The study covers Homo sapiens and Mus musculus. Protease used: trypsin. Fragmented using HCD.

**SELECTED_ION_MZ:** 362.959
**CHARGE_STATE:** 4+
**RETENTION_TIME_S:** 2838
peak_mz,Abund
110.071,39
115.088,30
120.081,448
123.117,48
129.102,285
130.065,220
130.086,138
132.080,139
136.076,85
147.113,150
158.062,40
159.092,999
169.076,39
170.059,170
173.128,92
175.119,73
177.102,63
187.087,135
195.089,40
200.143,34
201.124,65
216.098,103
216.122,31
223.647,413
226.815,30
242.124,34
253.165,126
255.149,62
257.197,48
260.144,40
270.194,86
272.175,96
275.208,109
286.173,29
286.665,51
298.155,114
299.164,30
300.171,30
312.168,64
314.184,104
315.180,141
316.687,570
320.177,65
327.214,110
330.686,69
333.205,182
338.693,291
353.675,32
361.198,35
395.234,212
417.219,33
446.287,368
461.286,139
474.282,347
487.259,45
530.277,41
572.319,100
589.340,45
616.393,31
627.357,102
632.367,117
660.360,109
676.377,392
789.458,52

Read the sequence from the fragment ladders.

The precursor sits at m/z 362.959 with charge 4+, so the neutral mass is 1447.807 Da.

Here is the y series, read from the C-terminus and starting from water plus a proton (19.018):
y1 147.113: +128.095 = K
y2 275.208: +128.095 = K
y3 461.286: +186.078 = W
y4 589.340: +128.054 = Q
y5 676.377: +87.037 = S
y6 789.458: +113.081 = L/I
Delta mass, final y ion to intact peptide (MH+): 659.36 = a stretch that the mass alone does not identify

b series, N-terminal residue first, counted from a proton (1.007):
b2 270.194: +269.187 = a gap, perhaps L/I + R
b3 327.214: +57.020 = G
b4 474.282: +147.068 = F
b5 660.360: +186.078 = W

Combined: [269.187 Da]GFWLSQWKK. These steps give only the mass of each gap. Any L could be I.

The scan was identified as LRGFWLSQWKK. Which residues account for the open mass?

LR accounts for the 269.187 gap (calc. 269.185).
Whole peptide: calculated 1447.809 Da, measured 1447.807.

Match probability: 99%
Fragment annotation:
- F immonium, 120.08
- y1-H2O+, 129.10
- y1-NH3+, 130.09
- y1+, 147.11
- W immonium, 159.09
- LS-CO internal, 173.13
- LS internal, 201.12
- SQ internal, 216.10
- b2-NH3+, 253.17
- y2-H2O+, 257.20
- b2+, 270.19
- WL-CO internal, 272.18
- y2+, 275.21
- y4-NH3++, 286.67
- WL internal, 300.17
- WK internal, 315.18
- b3+, 327.21
- b5++, 330.69
- y5++, 338.69
- RGF internal, 361.20
- y6++, 395.23
- a4+, 446.29
- y3+, 461.29
- b4+, 474.28
- y4-NH3+, 572.32
- y4+, 589.34
- a5+, 632.37
- b5+, 660.36
- y5+, 676.38
- y6+, 789.46